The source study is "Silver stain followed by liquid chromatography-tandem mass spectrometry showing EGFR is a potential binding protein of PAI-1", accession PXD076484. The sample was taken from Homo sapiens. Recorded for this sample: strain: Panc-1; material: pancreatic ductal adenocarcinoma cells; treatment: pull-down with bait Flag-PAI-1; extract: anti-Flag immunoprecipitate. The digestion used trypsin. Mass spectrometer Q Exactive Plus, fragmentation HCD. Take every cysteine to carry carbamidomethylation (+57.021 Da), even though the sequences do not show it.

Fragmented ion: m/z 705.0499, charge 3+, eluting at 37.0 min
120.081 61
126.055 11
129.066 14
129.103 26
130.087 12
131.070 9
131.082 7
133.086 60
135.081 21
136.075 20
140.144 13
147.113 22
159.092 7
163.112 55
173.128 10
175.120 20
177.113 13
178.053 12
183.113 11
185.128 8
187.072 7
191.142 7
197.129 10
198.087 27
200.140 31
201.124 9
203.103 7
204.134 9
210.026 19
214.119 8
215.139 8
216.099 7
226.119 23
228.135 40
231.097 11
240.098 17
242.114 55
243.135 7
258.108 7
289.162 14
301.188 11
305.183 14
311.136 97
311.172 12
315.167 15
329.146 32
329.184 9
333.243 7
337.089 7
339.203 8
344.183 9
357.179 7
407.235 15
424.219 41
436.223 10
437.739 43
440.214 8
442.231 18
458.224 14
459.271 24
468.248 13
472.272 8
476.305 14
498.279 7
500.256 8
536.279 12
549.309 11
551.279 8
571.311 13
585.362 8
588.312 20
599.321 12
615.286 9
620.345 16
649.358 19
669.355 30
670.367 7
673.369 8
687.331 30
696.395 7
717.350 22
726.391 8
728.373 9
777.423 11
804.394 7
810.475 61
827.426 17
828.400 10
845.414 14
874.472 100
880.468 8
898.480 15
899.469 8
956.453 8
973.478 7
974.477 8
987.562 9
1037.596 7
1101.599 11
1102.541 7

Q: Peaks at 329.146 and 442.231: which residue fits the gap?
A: The interval measures 113.085 and matches leucine or isoleucine (L/I), residue mass 113.084.

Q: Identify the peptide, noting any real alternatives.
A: (ac)-AQSINITELNLPQLEM(ox)LK
Probability correct: 99%
Not ruled out: n/a

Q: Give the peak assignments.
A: y1-H2O = 129.103, y1-NH3 = 130.087, y1 = 147.113, a2 = 214.119, b2 = 242.114, b3-H2O = 311.136, int QSI-H2O = 311.172, int SIN = 315.167, b3 = 329.146, int QSI = 329.184, int LPQ = 339.203, int ITE = 344.183, int ELN = 357.179, y3 = 407.235, b4-H2O = 424.219, y7^2+ = 437.739, b4 = 442.231, int NITE = 458.224, int PQLE = 468.248, y4 = 536.279, y5-CH4SO = 585.362, int PQLEM(ox) = 615.286, y5 = 649.358, b6 = 669.355, y6 = 777.423, y7-CH4SO = 810.475, y7 = 874.472, y8 = 987.562, y9-CH4SO = 1037.596, y9 = 1101.599
Apparently also in the isolation window: TPMGIVLDALEQQEEGINR, 3+, precursor 705.03. Ions: y1 = 175.120, y2 = 289.162, y4 = 459.271, b5 = 500.256, y5 = 588.312, b6 = 599.321, y6 = 717.350, y7 = 845.414, y8 = 973.478